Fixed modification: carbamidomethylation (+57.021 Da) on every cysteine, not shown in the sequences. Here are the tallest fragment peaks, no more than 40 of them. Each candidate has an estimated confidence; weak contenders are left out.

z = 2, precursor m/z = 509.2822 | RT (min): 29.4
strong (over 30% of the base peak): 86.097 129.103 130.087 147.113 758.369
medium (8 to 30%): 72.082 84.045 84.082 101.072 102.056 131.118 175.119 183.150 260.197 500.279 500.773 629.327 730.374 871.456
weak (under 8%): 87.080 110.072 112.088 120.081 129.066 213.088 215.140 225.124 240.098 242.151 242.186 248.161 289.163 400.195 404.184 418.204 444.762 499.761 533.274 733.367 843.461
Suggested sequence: ERLTEELK
Certainty: high
Chemical formula: C43H76N12O16 | Precursor error: -0.4 ppm | Cleavages seen: 5 of 7 | Protein: Structural maintenance of chromosomes protein 1A (SMC1A, Q14683) | Species: Homo sapiens | Stretches of unproven order: R2-T4
Ion assignments: [(84.045, "imm(E-H2O)"), (84.082, "imm(K-NH3)"), (86.097, "imm(L/I)"), (102.056, "a1"), (112.088, "imm(R-NH3)"), (129.103, "y1-H2O"), (130.087, "y1-NH3"), (147.113, "y1"), (215.140, "internal-LT"), (242.186, "y2-H2O"), (260.197, "y2"), (444.762, "y7++"), (500.279, "b4"), (500.773, "precursor-NH3++"), (629.327, "b5"), (730.374, "a6"), (758.369, "b6"), (843.461, "a7"), (871.456, "b7")]

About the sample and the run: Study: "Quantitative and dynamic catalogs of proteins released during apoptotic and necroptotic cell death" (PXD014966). Material from Homo sapiens was analysed. Sample details: time: 7 h; method: label-free. Peptides were generated by digestion with trypsin. Fragmentation: HCD.